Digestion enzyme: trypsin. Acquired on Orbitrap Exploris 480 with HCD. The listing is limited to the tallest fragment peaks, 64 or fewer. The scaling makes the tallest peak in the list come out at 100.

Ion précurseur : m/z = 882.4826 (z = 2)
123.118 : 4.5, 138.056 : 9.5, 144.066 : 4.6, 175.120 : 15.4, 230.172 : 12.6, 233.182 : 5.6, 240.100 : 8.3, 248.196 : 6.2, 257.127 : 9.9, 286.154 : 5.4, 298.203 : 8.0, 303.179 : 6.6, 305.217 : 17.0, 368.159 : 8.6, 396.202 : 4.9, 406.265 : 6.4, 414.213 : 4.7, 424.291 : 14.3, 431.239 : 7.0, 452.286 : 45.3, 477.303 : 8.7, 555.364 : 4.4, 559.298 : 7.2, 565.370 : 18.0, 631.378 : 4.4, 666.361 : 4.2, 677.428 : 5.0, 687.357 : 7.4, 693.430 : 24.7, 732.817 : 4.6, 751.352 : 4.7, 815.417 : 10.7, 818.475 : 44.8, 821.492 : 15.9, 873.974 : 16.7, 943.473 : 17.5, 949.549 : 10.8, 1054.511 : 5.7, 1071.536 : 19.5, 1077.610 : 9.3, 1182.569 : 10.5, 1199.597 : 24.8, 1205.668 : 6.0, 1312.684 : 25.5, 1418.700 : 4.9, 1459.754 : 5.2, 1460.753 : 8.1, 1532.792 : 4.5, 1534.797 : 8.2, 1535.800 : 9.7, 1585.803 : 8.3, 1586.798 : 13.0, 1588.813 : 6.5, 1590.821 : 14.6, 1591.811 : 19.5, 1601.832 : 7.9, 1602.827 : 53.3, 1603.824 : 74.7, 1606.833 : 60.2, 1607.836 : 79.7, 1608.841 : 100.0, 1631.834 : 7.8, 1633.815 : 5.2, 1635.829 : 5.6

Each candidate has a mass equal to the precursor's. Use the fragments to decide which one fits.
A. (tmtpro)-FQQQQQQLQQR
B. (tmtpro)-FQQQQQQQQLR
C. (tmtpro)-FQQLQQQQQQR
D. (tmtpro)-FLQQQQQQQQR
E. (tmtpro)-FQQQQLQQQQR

D; (tmtpro)-FLQQQQQQQQR. Match counts for b and y ions: 5 for A, 3 for B, 13 for C, 17 for D and 9 for E.

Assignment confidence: very strong
Peak assignments: b1 at 452.286 | y10 at 1312.684 | y9 at 1199.597 | b3 at 693.430 | y8 at 1071.536 | b2 at 565.370 | y7 at 943.473 | tag ion at 305.217 | precursor-NH3(2+) at 873.974 | b4 at 821.492 | y1 at 175.120 | a1 at 424.291 | b5 at 949.549 | y6 at 815.417 | y9-NH3 at 1182.569 | b6 at 1077.610 | y5 at 687.357 | y4 at 559.298 | y3 at 431.239 | y2 at 303.179 | b7 at 1205.668 | y8-NH3 at 1054.511 | y2-NH3 at 286.154 | y3-NH3 at 414.213